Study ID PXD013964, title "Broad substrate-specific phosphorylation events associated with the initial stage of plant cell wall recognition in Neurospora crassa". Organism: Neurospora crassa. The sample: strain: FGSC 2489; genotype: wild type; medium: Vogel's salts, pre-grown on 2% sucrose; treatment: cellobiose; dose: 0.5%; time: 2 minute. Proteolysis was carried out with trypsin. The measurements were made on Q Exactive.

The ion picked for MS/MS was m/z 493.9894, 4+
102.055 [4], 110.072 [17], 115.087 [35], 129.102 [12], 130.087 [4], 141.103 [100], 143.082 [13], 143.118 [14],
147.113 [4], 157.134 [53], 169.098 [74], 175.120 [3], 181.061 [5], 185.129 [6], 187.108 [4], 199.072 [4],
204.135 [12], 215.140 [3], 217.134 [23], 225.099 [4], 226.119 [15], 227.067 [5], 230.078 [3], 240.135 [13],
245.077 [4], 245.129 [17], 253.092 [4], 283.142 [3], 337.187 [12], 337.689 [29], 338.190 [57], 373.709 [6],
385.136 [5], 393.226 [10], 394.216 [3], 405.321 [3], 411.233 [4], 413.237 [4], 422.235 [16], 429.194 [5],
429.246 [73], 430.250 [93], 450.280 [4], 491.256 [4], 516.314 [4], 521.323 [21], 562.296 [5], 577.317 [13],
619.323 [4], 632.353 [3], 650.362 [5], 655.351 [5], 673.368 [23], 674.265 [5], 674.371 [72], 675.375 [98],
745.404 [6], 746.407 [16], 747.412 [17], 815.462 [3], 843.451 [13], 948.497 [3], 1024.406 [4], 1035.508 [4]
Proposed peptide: ALEDSAVDHSSNPEAFRK
Confidence: 0.99
Theoretical neutral mass: 1971.9286 Da
Precursor mass error: -0.1 ppm
Share of listed intensity explained: 19%
Cleavages seen: 9 of 17
Protein match: T-complex protein 1 subunit beta (NCU02207, Q7S465)
Species: Neurospora crassa
Observed mass: 1971.928 Da
Stretches of unproven order: A1-L2, E3-D4, S5-H9, S11-N12, F16-R17
Ions assigned: 147.113 -> y1 | 450.280 -> y3 | 521.323 -> y4 | 650.362 -> y5 | 747.412 -> y6 | 948.497 -> y8 | 1035.508 -> y9 | 185.129 -> b2 | 429.194 -> b4 | 129.102 -> y1-H2O | 130.087 -> y1-NH3 | 217.134 -> y3-NH3++ | 632.353 -> y5-H2O | 843.451 -> y7-H2O | 422.235 -> y7-H2O++ | 157.134 -> a2 | 102.055 -> E immonium | 110.072 -> H immonium